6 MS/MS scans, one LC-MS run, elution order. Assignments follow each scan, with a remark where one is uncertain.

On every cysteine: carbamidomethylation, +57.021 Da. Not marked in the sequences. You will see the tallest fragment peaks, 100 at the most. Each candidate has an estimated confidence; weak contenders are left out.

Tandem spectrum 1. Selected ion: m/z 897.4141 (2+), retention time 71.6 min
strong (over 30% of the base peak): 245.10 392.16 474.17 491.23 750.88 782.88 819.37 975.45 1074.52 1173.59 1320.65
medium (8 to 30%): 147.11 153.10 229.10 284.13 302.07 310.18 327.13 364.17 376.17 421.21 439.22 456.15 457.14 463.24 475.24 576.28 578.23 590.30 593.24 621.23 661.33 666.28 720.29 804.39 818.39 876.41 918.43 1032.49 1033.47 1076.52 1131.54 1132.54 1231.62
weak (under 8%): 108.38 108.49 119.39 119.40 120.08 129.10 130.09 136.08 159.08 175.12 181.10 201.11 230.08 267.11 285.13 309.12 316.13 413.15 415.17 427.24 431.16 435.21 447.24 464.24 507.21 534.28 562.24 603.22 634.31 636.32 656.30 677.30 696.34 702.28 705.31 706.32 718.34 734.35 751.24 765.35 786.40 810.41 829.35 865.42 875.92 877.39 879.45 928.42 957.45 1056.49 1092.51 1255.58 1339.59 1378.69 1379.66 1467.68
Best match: (carb)-DAPM(ox)FVVGVNEHEYK
Chance of being right: 80%
Runners-up: n/a
Peak annotations: 1074.52 (y9+); 975.45 (b9+); 782.88 (y13++); 245.10 (internal PM(ox)); 491.23 (internal PM(ox)FV); 392.16 (internal PM(ox)F); 1320.65 (y11+); 819.37 (b7+); 474.17 (b4+); 750.88 (y13-CH4SO++); 1173.59 (y10+); 621.23 (b5+); 310.18 (y2+); 590.30 (internal PM(ox)FVV); 576.28 (y4+); 720.29 (b6+); 918.43 (y7+); 147.11 (y1+); 456.15 (b4-H2O+); 818.39 (y14++); 439.22 (y3+); 593.24 (a5+); 421.21 (y3-H2O+); 876.41 (b8+); 327.13 (b3+); 130.09 (y1-NH3+); 129.10 (y1-H2O+); 230.08 (b2+); 705.31 (y5+); 603.22 (b5-H2O+); 957.45 (b9-H2O+); 120.08 (imm(F)); 316.13 (internal APM(ox)); 786.40 (y14-CH4SO++); 1467.68 (y12+); 1056.49 (y9-H2O+); 702.28 (b6-H2O+); 734.35 (y12++); 136.08 (imm(Y)); 656.30 (b6-CH4SO+); 309.12 (b3-H2O+)

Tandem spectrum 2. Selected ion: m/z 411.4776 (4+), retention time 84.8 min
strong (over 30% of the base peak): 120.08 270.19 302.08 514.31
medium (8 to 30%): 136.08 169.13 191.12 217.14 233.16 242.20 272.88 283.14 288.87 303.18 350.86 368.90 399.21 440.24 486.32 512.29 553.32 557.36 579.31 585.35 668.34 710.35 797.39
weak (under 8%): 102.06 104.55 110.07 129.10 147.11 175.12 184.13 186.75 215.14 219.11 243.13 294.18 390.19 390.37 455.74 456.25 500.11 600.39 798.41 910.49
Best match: RIPFAFLEDIHQR as its M+1 isotope
Chance of being right: 99%
Runners-up: n/a
Elemental formula: C76H116N22O19 | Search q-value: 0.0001 | Protein: Vesicle-associated membrane protein 711 (VAMP711, O49377) | Species: Arabidopsis thaliana
Peak annotations: 120.08 (imm(F)); 270.19 (b2+); 514.31 (b4+); 585.35 (b5+); 797.39 (y6+); 668.34 (y5+); 440.24 (y3+); 486.32 (a4+); 557.36 (a5+); 553.32 (y4+); 242.20 (a2+); 303.18 (y2+); 191.12 (internal FA-CO); 390.19 (y6-H2O++); 215.14 (internal LE-CO); 110.07 (imm(H)); 456.25 (y7++ 13C); 243.13 (internal LE); 910.49 (y7+); 219.11 (internal FA); 175.12 (y1+); 184.13 (b3++); 455.74 (y7++); 102.06 (imm(E))

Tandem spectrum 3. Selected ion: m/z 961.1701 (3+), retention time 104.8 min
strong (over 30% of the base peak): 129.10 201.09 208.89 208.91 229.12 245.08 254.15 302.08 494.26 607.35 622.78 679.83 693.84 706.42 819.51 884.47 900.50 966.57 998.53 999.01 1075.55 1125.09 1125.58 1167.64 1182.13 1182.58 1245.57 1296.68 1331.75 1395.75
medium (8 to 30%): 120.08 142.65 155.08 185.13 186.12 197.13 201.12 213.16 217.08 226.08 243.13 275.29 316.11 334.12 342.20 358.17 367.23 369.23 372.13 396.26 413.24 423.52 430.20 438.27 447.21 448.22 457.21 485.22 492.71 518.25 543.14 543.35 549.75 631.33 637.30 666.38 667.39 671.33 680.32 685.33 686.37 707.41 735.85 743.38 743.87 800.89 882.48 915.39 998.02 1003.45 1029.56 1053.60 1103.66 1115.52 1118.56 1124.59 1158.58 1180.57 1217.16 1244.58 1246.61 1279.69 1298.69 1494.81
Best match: VLKDETTLEENNVVENSFIVIM(ox)LSK as its M+1 isotope
Chance of being right: 99%
Runners-up: n/a
Elemental formula: C126H210N30O44S | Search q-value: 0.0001
Peak annotations: 1296.68 (y11+); 129.10 (y1-H2O+); 607.35 (y5+); 706.42 (y6+); 819.51 (y7+); 1395.75 (y12+); 494.26 (y4+); 1167.64 (y10+); 693.84 (b12++); 966.57 (y8+); 900.50 (b8+); 438.27 (b4-H2O+); 743.38 (b13++); 1053.60 (y9+); 686.37 (b6+); 1029.56 (b9+); 685.33 (b12-NH3++); 543.35 (y5-CH4SO+); 882.48 (b8-H2O+); 1494.81 (y13+); 1158.58 (b10+); 120.08 (imm(F)); 213.16 (b2+)

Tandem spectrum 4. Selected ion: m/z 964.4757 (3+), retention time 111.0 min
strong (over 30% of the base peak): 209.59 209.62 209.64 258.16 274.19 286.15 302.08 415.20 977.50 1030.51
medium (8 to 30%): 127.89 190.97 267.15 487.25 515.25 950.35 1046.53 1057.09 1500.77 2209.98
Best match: WVEIGNSGMFRPEMLLPM(ox)GLPEDVR as its M+2 isotope
Chance of being right: 50%
Runners-up: n/a
Peak annotations: 274.19 (y2+); 258.16 (a2+); 286.15 (b2+); 415.20 (b3+); 515.25 (y9++)

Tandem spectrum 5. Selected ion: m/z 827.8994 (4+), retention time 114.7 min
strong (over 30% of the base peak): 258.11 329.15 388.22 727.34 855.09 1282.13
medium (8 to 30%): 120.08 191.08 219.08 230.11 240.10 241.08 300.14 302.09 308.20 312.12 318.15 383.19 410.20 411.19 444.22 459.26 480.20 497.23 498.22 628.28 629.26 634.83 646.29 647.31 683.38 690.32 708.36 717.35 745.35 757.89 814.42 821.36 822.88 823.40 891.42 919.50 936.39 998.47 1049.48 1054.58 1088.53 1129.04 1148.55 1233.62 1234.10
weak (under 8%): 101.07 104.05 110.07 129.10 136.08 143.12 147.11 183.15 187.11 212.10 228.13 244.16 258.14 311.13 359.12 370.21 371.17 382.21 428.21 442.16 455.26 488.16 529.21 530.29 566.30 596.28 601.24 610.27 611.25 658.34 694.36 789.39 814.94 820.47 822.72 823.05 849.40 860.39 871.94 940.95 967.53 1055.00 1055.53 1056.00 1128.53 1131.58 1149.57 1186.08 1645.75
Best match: QEAVSMVPPLFLDVHPDHFVLDMCAAPGSK as its M+1 isotope
Chance of being right: 99%
Runners-up: n/a
Elemental formula: C148H227N37O43S3 | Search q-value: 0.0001
Peak annotations: 855.09 (y23+++); 388.22 (y4+); 329.15 (b3+); 258.11 (b2+); 1282.13 (y23++); 727.34 (b7-H2O+); 120.08 (imm(F)); 219.08 (internal SM); 646.29 (b6+); 823.40 (p-NH3++++); 1049.48 (y10+); 1233.62 (y22++); 411.19 (y8++); 628.28 (b6-H2O+); 312.12 (b3-NH3+); 230.11 (a2+); 936.39 (y9+); 745.35 (b7+); 821.36 (y8+); 683.38 (internal PPLFLD); 998.47 (y18++); 690.32 (y7+); 410.20 (b4-H2O+); 498.22 (b5-NH3+); 822.88 (y15++); 1129.04 (y20++ 13C); 318.15 (internal VSM); 308.20 (internal PPL); 459.26 (y5+); 240.10 (b2-H2O+); 497.23 (b5-H2O+); 300.14 (internal VSM-H2O); 1148.55 (y11+); 891.42 (y16++); 191.08 (internal SM-CO); 629.26 (b6-NH3+); 241.08 (b2-NH3+); 311.13 (b3-H2O+); 455.26 (internal PPLF); 596.28 (internal PDHFV); 428.21 (b4+); 871.94 (b16-H2O++); 104.05 (imm(M)); 1128.53 (y20++); 940.95 (y17++); 101.07 (a1+); 147.11 (y1+); 129.10 (y1-H2O+); 1055.00 (y19++); 187.11 (internal VS); 370.21 (y4-H2O+); 110.07 (imm(H)); 822.72 (y22+++); 530.29 (y6+)

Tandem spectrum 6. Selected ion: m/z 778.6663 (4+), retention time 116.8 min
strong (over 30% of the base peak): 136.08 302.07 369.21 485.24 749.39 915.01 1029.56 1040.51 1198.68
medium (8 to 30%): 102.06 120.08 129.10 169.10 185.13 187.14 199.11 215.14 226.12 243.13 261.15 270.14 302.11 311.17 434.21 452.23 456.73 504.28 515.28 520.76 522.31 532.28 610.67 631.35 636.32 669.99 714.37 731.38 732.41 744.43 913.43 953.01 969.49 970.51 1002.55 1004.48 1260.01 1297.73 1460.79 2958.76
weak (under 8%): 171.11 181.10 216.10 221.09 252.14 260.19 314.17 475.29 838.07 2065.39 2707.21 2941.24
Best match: NHSIPSIYGALEPTAVYVPIEEILKDNK as its M+1 isotope
Chance of being right: 90%
Runners-up: n/a
Elemental formula: C142H224N34O44 | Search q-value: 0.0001
Peak annotations: 1198.68 (y10+); 136.08 (imm(Y)); 485.24 (b9++); 915.01 (y16++); 1040.51 (b10+); 369.21 (internal PTAV); 749.39 (b7+); 434.21 (b4-H2O+); 631.35 (internal PTAVYV); 452.23 (b4+); 520.76 (b10++); 456.73 (b8++); 731.38 (b7-H2O+); 215.14 (internal LE-CO); 243.13 (internal LE); 1460.79 (y12+); 261.15 (y2+); 102.06 (imm(E)); 636.32 (b6+); 1297.73 (y11+); 969.49 (b9+); 199.11 (internal PT); 129.10 (y1-H2O+); 185.13 (internal AL); 270.14 (internal PTA); 504.28 (y4+); 970.51 (y8-H2O+); 252.14 (internal PTA-H2O); 221.09 (internal YG); 171.11 (internal AV); 181.10 (internal PT-H2O); 314.17 (internal ALE)

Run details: The material is from Arabidopsis thaliana. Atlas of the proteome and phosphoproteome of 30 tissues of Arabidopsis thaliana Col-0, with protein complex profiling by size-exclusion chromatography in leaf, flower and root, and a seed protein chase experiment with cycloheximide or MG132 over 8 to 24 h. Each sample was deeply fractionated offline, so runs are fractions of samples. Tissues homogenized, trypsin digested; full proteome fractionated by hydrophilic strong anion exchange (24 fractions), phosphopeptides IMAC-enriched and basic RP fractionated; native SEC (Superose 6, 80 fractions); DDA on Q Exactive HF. Recorded for this sample: strain: Columbia-0; genotype: wild type. Digestion enzyme: trypsin. Which instrument and fragmentation? Q Exactive HF and HCD.